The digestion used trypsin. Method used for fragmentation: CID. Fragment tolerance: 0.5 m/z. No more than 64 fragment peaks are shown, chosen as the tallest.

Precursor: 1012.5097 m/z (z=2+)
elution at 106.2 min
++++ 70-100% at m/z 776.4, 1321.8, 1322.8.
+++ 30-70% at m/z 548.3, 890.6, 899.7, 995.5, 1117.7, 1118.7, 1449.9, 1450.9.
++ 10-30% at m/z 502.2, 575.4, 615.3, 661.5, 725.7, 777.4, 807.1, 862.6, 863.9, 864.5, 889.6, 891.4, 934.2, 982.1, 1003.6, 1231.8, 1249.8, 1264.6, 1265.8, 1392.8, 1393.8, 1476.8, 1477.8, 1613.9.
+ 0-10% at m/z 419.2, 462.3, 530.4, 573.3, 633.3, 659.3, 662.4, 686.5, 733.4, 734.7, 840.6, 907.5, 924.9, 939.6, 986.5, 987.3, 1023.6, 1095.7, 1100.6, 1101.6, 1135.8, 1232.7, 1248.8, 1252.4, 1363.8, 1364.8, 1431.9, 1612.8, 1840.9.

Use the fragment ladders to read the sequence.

The precursor sits at m/z 1012.5097 with charge 2+, so the neutral mass is 2023.005 Da.

y series read C-terminus first; origin at water plus a proton (19.018):
y? 419.2: +400.2 = an unresolved gap
y? 548.3: +129.1 = E
y? 661.5: +113.2 = L/I
y? 776.4: +114.9 = D
y? 889.6: +113.2 = L/I
y? 1117.7: +228.1 = tentatively D + L/I, or E + V, or M + P, or N + N, order unknown
y? 1264.6: +146.9 = F
y? 1321.8: +57.2 = G
y? 1392.8: +71.0 = A
y? 1449.9: +57.1 = G
y? 1612.8: +162.9 = Y
End of the y ladder to MH+: 411.2 = an unresolved gap

b series | from N-terminus | start H+ (1.007):
b? 575.4: +574.4 = an unresolved gap
b? 907.5: +332.1 = an unresolved gap
b? 1135.8: +228.3 = tentatively D + L/I, or E + V, or M + P, or N + N, order unknown
b? 1248.8: +113.0 = L/I
b? 1363.8: +115.0 = D
b? 1476.8: +113.0 = L/I

These steps get as far as {411.2}YGAGF{228.3}LDLE{400.2}, leaving the gaps open. L = Leu or Ile.

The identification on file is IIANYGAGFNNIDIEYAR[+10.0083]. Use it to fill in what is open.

- IIAN: calculated 411.248, observed 411.2
- NN: calculated 228.086, observed 228.3
- YAR[+10.0083]: calculated 400.210, observed 400.2
Total: 2023.004 Da calculated, 2023.005 Da from the precursor.

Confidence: 99%
Peaks accounted for:
y11: 1321.8
y11 13C: 1322.8
y6: 776.4
y16^2+: 899.7
y13: 1449.9
y4: 548.3
y9: 1117.7
y13 13C: 1450.9
y16-18^2+ or b9-17: 890.6
y10: 1264.6
y10 13C: 1265.8
y12: 1392.8
y7: 889.6
y14^2+: 807.1
y6 13C: 777.4
y5: 661.5
b5: 575.4
y13^2+: 725.7
b6-17: 615.3
b14: 1476.8
b13: 1363.8
y3: 419.2
b11: 1135.8
y4-18: 530.4
b12: 1248.8
b7-17: 686.5
b9: 907.5
y9-17: 1100.6
y8-17: 986.5
y14: 1612.8
b13 13C: 1364.8
y5 13C: 662.4
y9-17 13C: 1101.6